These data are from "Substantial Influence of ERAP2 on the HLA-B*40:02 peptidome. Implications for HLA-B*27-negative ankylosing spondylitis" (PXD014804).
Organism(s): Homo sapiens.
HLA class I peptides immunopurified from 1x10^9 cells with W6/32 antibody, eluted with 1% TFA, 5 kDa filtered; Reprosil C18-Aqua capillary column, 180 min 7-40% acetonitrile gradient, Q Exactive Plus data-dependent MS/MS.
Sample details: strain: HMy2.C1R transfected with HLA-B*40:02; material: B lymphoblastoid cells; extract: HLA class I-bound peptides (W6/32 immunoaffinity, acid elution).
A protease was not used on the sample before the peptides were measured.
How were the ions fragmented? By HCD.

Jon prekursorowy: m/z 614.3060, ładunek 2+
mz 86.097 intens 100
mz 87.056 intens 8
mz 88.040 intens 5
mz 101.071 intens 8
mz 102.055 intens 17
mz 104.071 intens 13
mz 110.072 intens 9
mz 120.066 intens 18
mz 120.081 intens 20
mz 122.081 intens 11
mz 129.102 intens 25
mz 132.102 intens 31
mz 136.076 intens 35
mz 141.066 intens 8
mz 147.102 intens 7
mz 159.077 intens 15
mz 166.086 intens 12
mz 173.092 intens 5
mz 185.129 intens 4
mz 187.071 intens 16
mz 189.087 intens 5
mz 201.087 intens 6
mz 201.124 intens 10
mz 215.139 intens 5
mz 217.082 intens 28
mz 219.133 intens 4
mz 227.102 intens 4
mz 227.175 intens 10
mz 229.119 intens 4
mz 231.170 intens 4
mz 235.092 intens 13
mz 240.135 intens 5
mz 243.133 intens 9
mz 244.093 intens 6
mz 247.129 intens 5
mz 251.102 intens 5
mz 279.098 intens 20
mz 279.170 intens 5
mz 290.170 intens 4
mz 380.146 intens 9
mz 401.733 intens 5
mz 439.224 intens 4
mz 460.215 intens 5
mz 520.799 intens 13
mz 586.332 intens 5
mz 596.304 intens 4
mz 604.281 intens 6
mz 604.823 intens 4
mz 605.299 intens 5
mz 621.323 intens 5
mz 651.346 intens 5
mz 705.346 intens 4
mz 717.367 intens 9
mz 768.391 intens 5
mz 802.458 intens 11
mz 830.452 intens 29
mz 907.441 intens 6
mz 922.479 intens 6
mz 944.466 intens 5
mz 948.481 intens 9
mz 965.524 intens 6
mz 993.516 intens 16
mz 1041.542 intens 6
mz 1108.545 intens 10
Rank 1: GENFRLIYDT, probability 0.99
Calculated mass: 1226.5932 Da | Precursor error: +3.5 ppm | Explained intensity: 60% | Bond coverage: 6 of 9 | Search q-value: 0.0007 | Species: Homo sapiens | Precursor neutral mass: 1226.597 Da | Residues the ladder does not order: G1-E2, N3-R5
Peak identities:
mz 86.097 intens 100 [immonium L/I]
mz 87.056 intens 8 [immonium N]
mz 88.040 intens 5 [immonium D]
mz 101.071 intens 8 [?]
mz 102.055 intens 17 [y1-H2O]
mz 104.071 intens 13 [?]
mz 110.072 intens 9 [?]
mz 120.066 intens 18 [y1]
mz 120.081 intens 20 [immonium F]
mz 122.081 intens 11 [?]
mz 129.102 intens 25 [?]
mz 132.102 intens 31 [?]
mz 136.076 intens 35 [immonium Y]
mz 141.066 intens 8 [?]
mz 147.102 intens 7 [?]
mz 159.077 intens 15 [a2]
mz 166.086 intens 12 [?]
mz 173.092 intens 5 [?]
mz 185.129 intens 4 [?]
mz 187.071 intens 16 [b2]
mz 189.087 intens 5 [?]
mz 201.087 intens 6 [?]
mz 201.124 intens 10 [?]
mz 215.139 intens 5 [?]
mz 217.082 intens 28 [y2-H2O]
mz 219.133 intens 4 [?]
mz 227.102 intens 4 [?]
mz 227.175 intens 10 [internal LI]
mz 229.119 intens 4 [?]
mz 231.170 intens 4 [?]
mz 235.092 intens 13 [y2]
mz 240.135 intens 5 [?]
mz 243.133 intens 9 [?]
mz 244.093 intens 6 [internal EN]
mz 247.129 intens 5 [?]
mz 251.102 intens 5 [internal YD-CO]
mz 279.098 intens 20 [internal YD]
mz 279.170 intens 5 [?]
mz 290.170 intens 4 [?]
mz 380.146 intens 9 [y3-H2O]
mz 401.733 intens 5 [?]
mz 439.224 intens 4 [?]
mz 460.215 intens 5 [?]
mz 520.799 intens 13 [?]
mz 586.332 intens 5 [?]
mz 596.304 intens 4 [?]
mz 604.281 intens 6 [b5]
mz 604.823 intens 4 [?]
mz 605.299 intens 5 [precursor-H2O 2+]
mz 621.323 intens 5 [?]
mz 651.346 intens 5 [?]
mz 705.346 intens 4 [?]
mz 717.367 intens 9 [b6]
mz 768.391 intens 5 [?]
mz 802.458 intens 11 [a7]
mz 830.452 intens 29 [b7]
mz 907.441 intens 6 [?]
mz 922.479 intens 6 [?]
mz 944.466 intens 5 [?]
mz 948.481 intens 9 [?]
mz 965.524 intens 6 [a8]
mz 993.516 intens 16 [b8]
mz 1041.542 intens 6 [y8]
mz 1108.545 intens 10 [b9]